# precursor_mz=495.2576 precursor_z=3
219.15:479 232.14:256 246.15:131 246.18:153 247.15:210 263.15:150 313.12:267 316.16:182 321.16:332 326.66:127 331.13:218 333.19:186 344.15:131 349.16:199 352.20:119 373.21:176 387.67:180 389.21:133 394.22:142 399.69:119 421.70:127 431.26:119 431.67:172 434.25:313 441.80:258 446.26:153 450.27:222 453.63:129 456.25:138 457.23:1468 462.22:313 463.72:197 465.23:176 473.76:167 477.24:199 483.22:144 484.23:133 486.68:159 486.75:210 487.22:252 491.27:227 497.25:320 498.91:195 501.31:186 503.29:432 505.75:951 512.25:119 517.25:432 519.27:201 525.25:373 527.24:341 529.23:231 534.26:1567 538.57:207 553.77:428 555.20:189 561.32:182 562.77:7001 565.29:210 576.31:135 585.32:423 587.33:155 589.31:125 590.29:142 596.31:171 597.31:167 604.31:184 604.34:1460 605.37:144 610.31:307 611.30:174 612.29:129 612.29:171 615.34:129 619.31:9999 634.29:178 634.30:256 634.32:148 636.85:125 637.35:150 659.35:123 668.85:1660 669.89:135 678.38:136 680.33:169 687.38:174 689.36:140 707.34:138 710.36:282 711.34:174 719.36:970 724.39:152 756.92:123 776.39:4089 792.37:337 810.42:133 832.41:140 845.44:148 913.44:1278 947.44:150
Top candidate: FVIGGPHGDTGLTGR (99%)
Modified residues: none | Mass error: -4.7 ppm | Share of listed intensity explained: 69% | Stretches of unproven order: G14-R15
Fragment ions:
y2+	232.14
b2+	247.15
y3-NH3+	316.16
internal-GDTG	331.13
y3+	333.19
y4+	446.26
y9++	457.23
y5+	503.29
y10++	505.75
y11-H2O++	525.25
y11++	534.26
y12-H2O++	553.77
y12++	562.77
y6+	604.34
y13-H2O++	610.31
y13++	619.31
y14++	668.85
y7+	719.36
y8+	776.39
y9+	913.44

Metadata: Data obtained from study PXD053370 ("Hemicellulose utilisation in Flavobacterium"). Source organism: Flavobacterium sp. F52. Recorded for this sample: material: whole cells; medium: minimal A medium with glucose. Protease for the digest: trypsin. Instrument used: Orbitrap Fusion.